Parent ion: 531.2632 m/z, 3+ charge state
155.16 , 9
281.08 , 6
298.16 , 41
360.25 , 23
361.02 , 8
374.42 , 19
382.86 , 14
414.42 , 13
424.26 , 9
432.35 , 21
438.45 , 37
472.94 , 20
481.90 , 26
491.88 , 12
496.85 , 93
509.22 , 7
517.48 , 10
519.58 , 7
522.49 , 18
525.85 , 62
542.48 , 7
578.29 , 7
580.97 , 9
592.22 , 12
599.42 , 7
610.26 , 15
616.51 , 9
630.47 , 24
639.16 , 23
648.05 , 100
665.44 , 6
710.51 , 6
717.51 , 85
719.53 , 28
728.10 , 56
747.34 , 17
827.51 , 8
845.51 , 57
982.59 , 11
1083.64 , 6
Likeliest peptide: HC[+57.0215]PNTHQSVVAVSR
Match probability: 0.99
Modifications: carbamidomethylation on C2
Monoisotopic mass: 1590.7685 Da
Explained intensity: 68%
Bonds covered: 10 of 13
Protein's organism: Pogona vitticeps
Stretches of unproven order: V12-R14
Annotated peaks:
- 281.08: b2-17
- 298.16: b2
- 374.42: b6^2+
- 414.42: y8-18^2+ or y4-18
- 432.35: y4
- 438.45: b7^2+
- 472.94: b8-18^2+
- 481.90: b8^2+
- 491.88: y9^2+
- 509.22: b4
- 522.49: b9-18^2+
- 542.48: y10^2+
- 580.97: b10^2+
- 592.22: b5-18
- 599.42: y11^2+
- 610.26: b5
- 616.51: b11^2+
- 630.47: y6
- 648.05: y12^2+
- 717.51: y7
- 728.10: y13^2+
- 747.34: b6
- 827.51: y8-18
- 845.51: y8
- 982.59: y9
- 1083.64: y10

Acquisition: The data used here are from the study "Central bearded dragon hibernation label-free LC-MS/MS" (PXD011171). Sample species: Pogona vitticeps. The digestion used trypsin. The instrument used was Orbitrap Fusion Lumos. MS2 resolution: low (0.5 m/z tolerance).